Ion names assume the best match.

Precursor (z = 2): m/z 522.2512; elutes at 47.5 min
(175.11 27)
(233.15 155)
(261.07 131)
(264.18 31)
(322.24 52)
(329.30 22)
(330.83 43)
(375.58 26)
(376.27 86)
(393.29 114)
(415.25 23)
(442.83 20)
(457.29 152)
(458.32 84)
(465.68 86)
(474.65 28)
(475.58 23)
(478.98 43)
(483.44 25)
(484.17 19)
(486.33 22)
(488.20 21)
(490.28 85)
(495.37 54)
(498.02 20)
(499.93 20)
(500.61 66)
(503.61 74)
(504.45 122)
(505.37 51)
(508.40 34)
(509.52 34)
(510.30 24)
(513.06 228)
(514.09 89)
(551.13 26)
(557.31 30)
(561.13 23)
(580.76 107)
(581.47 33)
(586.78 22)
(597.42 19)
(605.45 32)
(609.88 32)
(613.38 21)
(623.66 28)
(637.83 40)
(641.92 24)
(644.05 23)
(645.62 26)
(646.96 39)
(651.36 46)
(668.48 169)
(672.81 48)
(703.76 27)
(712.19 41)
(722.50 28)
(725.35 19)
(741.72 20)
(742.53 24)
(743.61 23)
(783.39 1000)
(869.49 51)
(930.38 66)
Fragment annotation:
ion	m/z
y1 +R	175.11
y2 +M(ox)	322.24
y3 +A	393.29
y5 +FQ	668.48
y6 +D	783.39
y7++ +F	465.68
b3 +IFD	376.27
b6 +FQA	722.50
b7 +M(ox)	869.49
a2	233.15
a4	495.37
y4++ or b2	261.07
Ranked matches: {"IFDFQAM(ox)R": "99%"}
Chemical formula: C47H70N12O13S
Precursor mass error: -2.6 ppm
Intensity explained: 46%
Cleavages seen: 6 of 7
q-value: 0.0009
Protein's organism: Magallana gigas
Observed mass: 1042.488 Da

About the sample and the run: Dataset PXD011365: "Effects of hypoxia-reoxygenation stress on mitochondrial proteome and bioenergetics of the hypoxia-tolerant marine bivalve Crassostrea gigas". The analysed material came from Magallana gigas. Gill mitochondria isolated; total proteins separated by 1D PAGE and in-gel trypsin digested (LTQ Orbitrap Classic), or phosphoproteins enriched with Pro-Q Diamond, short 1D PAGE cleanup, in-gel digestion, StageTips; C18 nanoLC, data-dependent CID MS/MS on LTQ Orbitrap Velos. The sample: material: gill mitochondria. Enzyme: trypsin. The peptide ions were fragmented by CID. Fragment masses are of low resolution, good to about 0.5 m/z.